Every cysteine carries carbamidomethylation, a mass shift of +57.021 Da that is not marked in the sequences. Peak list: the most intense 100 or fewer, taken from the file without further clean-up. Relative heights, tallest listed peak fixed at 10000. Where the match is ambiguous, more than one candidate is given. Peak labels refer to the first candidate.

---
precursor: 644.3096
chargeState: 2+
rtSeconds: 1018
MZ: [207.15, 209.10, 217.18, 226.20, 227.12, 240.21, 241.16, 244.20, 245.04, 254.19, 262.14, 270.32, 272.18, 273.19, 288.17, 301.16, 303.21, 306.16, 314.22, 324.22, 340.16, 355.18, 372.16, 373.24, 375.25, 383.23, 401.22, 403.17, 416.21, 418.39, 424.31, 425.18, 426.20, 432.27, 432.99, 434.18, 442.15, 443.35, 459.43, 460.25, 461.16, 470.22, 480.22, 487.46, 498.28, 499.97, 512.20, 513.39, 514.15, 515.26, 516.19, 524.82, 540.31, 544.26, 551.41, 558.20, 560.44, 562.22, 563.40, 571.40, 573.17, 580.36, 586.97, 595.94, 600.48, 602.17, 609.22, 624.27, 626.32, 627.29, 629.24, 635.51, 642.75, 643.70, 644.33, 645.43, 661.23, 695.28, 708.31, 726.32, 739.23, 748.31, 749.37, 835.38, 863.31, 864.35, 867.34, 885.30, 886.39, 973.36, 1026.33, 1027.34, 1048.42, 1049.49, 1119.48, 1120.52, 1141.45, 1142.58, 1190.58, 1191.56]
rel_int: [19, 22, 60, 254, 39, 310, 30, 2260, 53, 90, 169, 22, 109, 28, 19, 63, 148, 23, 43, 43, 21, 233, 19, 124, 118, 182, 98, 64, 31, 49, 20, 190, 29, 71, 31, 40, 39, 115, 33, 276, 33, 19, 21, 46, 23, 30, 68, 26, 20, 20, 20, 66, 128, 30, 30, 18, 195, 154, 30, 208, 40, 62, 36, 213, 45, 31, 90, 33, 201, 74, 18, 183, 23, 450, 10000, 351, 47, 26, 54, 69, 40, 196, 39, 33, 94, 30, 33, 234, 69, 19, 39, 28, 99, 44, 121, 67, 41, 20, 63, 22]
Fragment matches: 262.14 y(2) +DK, 425.18 y(3) +Y, 562.22 y(4) +H, 661.23 y(5) +V, 748.31 y(6) +S, 885.30 y(7) +H, 443.35 y(7)++, 1048.42 y(8) +Y, 524.82 y(8)++, 1119.48 y(9) +A, 560.44 y(9)++, 1190.58 y(10) +A, 595.94 y(10)++, 240.21 b(3) +PAA, 403.17 b(4) +Y, 540.31 b(5) +H, 627.29 b(6) +S, 726.32 b(7) +V, 863.31 b(8) +H, 571.40 b(10)++ +YD, 609.22 b(6)-H2O, 708.31 b(7)-H2O, 375.25 a(4), 512.20 a(5), 635.51 precursor-H2O++, 426.20 y(3) isotope, 563.40 y(4) isotope, 749.37 y(6) isotope, 864.35 b(8) isotope, 886.39 y(7) isotope, 1049.49 y(8) isotope, 1120.52 y(9) isotope, 1191.56 y(10) isotope
Best match: PAAYHSVHYDK, 99%
PTMs: none
Calculated mass: 1286.6044 Da
Intensity explained: 18%
Observed mass: 1286.605 Da
Residues whose order the peaks leave open: none

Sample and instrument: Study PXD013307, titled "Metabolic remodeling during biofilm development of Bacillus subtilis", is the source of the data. Organism(s): Bacillus subtilis subsp. subtilis NCIB 3610 = ATCC 6051 = DSM 10. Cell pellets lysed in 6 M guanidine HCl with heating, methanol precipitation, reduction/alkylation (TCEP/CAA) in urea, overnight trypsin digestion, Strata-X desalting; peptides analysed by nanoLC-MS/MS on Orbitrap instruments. Sample details: strain: NCIB 3610; material: pellicle biofilm cells; time: 32 h. The proteins were cleaved with trypsin. These are HCD spectra. Fragment masses are of low resolution, good to about 0.5 m/z.